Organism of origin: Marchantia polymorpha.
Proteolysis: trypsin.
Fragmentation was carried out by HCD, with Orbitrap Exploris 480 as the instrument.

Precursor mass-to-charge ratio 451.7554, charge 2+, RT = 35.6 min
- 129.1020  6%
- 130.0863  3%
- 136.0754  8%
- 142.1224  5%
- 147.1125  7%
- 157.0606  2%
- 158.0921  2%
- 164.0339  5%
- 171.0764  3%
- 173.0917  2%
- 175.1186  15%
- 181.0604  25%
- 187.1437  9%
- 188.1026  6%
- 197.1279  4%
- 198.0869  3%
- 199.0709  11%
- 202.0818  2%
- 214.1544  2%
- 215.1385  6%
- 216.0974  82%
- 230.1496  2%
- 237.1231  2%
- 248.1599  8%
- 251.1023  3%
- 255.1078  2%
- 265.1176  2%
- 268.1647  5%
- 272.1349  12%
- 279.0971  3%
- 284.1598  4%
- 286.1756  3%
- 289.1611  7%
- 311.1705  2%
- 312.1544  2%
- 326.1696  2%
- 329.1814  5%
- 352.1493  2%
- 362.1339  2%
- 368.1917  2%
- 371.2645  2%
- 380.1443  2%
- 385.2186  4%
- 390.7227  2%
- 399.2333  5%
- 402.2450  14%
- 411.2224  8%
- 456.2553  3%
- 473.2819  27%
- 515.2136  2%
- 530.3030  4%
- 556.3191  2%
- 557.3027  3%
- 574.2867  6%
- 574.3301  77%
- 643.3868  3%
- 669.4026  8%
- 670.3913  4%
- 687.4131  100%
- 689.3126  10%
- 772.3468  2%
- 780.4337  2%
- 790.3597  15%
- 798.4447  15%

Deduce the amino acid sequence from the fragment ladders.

Precursor: m/z 451.7554; charge: 2+; neutral mass: 901.496 Da.

y ions read from the C-terminal end; the starting point is water plus a proton (19.018):
y1 175.1186: +156.1008 = R
y2 289.1611: +114.0425 = N
y3 402.2450: +113.0839 = L/I
y4 473.2819: +71.0369 = A
y5 574.3301: +101.0482 = T
y6 687.4131: +113.0830 = L/I
Final y -> MH+: 215.09 = a gap that may be N + T, or Q + S (this step gives no order)

Start at 1.007 (a proton) and follow the b series from the N-terminus:
b2 216.0974: +215.0901 = a gap that may be N + T, or Q + S (this step gives no order)
b3 329.1814: +113.0840 = L/I

Reading, N- to C-terminus: <215.0901>LTALNR (unresolved stretches are given as masses). Leu and Ile weigh the same, so both are written L.

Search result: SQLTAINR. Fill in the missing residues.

215.0901 = SQ (calculated 215.091)
The peptide's calculated mass is 901.498 Da.

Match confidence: firm, 99%
Assigned peaks:
m/z 158.0921: y1-NH3
m/z 173.0917: int TA
m/z 175.1186: y1
m/z 187.1437: int LT-CO
m/z 188.1026: a2
m/z 197.1279: int LT-H2O
m/z 198.0869: b2-H2O
m/z 199.0709: b2-NH3
m/z 215.1385: int LT
m/z 216.0974: b2
m/z 268.1647: int LTA-H2O
m/z 272.1349: y2-NH3
m/z 286.1756: int LTA
m/z 289.1611: y2
m/z 311.1705: b3-H2O
m/z 312.1544: b3-NH3
m/z 329.1814: b3
m/z 385.2186: y3-NH3
m/z 399.2333: y7-H2O^2
m/z 402.2450: y3
m/z 456.2553: y4-NH3
m/z 473.2819: y4
m/z 556.3191: y5-H2O
m/z 557.3027: y5-NH3
m/z 574.3301: y5
m/z 669.4026: y6-H2O
m/z 670.3913: y6-NH3
m/z 687.4131: y6
m/z 798.4447: y7-NH3